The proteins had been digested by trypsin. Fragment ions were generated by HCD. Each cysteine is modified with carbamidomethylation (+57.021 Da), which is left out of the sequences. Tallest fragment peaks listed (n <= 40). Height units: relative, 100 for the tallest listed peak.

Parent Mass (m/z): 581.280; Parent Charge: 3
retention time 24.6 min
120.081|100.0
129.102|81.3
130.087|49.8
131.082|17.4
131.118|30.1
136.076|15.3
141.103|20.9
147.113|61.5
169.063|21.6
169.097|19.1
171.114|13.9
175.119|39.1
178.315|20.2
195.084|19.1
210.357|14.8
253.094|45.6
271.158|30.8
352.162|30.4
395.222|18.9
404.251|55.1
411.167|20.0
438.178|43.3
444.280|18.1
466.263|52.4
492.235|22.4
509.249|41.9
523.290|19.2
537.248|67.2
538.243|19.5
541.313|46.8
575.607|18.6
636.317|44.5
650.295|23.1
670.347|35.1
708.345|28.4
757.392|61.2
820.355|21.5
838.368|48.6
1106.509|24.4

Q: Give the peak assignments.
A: 147.113 (y1) | 404.251 (y4) | 541.313 (y5) | 271.158 (y5²⁺) | 670.347 (y6) | 757.392 (y7) | 1106.509 (y10) | 438.178 (b4) | 537.248 (b5) | 636.317 (b6) | 838.368 (b8) | 129.102 (y1-H2O) | 130.087 (y1-NH3) | 523.290 (y5-H2O) | 169.063 (b2-NH3) | 820.355 (b8-H2O) | 411.167 (b8-NH3²⁺) | 509.249 (a5) | 575.607 (p-NH3³⁺) | 253.094 (internal DH) | 352.162 (internal DHV) | 120.081 (imm F)

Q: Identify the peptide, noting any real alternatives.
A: GQDHVVSDFSEHGSLK
Match probability: 99%